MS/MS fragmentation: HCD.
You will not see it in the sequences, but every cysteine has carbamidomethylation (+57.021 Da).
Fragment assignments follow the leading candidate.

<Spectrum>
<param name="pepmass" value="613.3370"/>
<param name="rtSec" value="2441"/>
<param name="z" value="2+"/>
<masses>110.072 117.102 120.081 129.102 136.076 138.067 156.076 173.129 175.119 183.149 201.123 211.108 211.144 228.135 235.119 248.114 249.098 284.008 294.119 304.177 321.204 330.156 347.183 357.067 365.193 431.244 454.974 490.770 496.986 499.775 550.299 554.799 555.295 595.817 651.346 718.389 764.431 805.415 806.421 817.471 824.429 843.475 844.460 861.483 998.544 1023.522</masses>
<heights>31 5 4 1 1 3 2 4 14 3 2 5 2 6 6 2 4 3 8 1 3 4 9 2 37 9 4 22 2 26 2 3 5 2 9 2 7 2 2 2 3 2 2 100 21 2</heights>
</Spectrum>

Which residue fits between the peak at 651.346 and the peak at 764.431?
The step is 113.085; leucine or isoleucine (L/I) has residue mass 113.084 and matches it.

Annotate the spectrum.
175.12  y1 +R
550.30  y4 +FLD
651.35  y5 +T
764.43  y6 +I
861.48  y7 +P
431.24  y7^2
998.54  y8 +H
499.78  y8^2
228.14  b2 +VQ
365.19  b3 +H
843.48  y7-H2O
844.46  y7-NH3
490.77  y8-H2O^2
554.80  y9-H2O^2
555.30  y9-NH3^2
211.11  b2-NH3
347.18  b3-H2O
806.42  b7-NH3
183.15  internal PI-CO
211.14  internal PI
235.12  internal HP
110.07  immonium H
120.08  immonium F

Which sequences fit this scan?
VQHPITFLDR (confidence 99%)

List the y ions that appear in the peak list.
y1, y4, y5, y6, y7 and y8.

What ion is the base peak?
m/z 861.483 represents y7, namely the last 7 residues (PITFLDR), charge 1+.